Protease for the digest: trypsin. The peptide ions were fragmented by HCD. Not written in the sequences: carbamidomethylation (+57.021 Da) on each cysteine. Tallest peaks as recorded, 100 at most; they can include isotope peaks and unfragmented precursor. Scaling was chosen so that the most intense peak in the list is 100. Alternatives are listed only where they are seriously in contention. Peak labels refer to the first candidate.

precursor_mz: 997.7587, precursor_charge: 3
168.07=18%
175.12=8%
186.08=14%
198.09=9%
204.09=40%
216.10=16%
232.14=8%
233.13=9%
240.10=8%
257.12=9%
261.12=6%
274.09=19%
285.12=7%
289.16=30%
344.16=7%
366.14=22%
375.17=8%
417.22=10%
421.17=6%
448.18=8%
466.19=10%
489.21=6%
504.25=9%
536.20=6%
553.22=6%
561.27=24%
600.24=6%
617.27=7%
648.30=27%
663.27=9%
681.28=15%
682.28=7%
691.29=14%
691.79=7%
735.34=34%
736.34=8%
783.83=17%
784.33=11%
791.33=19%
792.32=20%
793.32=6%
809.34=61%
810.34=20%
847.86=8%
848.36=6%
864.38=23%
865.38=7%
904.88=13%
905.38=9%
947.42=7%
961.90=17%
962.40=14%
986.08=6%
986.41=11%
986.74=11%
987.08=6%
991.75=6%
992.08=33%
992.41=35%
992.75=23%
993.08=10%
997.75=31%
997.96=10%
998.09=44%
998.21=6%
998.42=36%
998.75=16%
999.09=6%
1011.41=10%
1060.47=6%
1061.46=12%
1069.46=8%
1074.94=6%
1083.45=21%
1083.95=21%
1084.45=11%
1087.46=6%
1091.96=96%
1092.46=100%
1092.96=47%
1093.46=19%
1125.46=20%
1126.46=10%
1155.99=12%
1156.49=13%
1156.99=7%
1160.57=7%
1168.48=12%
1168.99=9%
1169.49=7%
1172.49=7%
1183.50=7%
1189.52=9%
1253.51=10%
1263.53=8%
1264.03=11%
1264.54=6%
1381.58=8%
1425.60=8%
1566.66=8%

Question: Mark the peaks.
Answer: 175.12 (y1); 198.09 (b2-H2O); 216.10 (b2); 232.14 (y2); 233.13 (internal PY-CO); 257.12 (internal QQ); 261.12 (internal PY); 285.12 (b3-H2O); 289.16 (y3); 344.16 (internal SQQ); 375.17 (internal PYN); 417.22 (y4); 448.18 (b4-H2O); 466.19 (b4); 489.21 (internal PYNN); 504.25 (y5); 536.20 (b5-NH3); 553.22 (b5); 561.27 (y6); 617.27 (internal PYNNQ); 648.30 (y7); 663.27 (b6-H2O); 681.28 (b6); 691.29 (y13++); 691.79 (y13++ iso1); 735.34 (y8); 736.34 (y8 iso1); 783.83 (y15++); 784.33 (y15++ iso1); 791.33 (b7-H2O); 792.32 (b7-NH3); 793.32 (b7-NH3 iso1); 809.34 (b7); 810.34 (b7 iso1); 847.86 (y16++); 848.36 (y16++ iso1); 864.38 (y9); 865.38 (y9 iso1); 904.88 (y17++); 905.38 (y17++ iso1); 947.42 (y10-CH4SO); 961.90 (y18++); 962.40 (y18++ iso1); 991.75 (precursor-H2O+++); 992.08 (precursor-NH3+++); 992.41 (precursor-NH3+++ iso1); 992.75 (precursor-NH3+++ iso2); 993.08 (precursor-NH3+++ iso3); 997.75 (precursor+++); 998.09 (precursor+++ iso1); 998.42 (precursor+++ iso2); 998.75 (precursor+++ iso3); 1011.41 (y10); 1061.46 (y11-CH4SO); 1069.46 (b9); 1083.45 (y20-NH3++); 1083.95 (y20-NH3++ iso1); 1084.45 (y20-NH3++ iso2); 1091.96 (y20++); 1092.46 (y20++ iso1); 1092.96 (y20++ iso2); 1093.46 (y20++ iso3); 1125.46 (y11); 1126.46 (y11 iso1); 1155.99 (y21++); 1156.49 (y21++ iso1); 1156.99 (y21++ iso2); 1183.50 (b10); 1189.52 (y12-CH4SO); 1253.51 (y12); 1263.53 (y23++); 1264.03 (y23++ iso1); 1264.54 (y23++ iso2); 1381.58 (y13); 1425.60 (b12); 1566.66 (y15)

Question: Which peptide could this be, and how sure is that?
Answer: QSSYSQQPYNNQGQQQNM(ox)ESSGSQGGR, probability 99%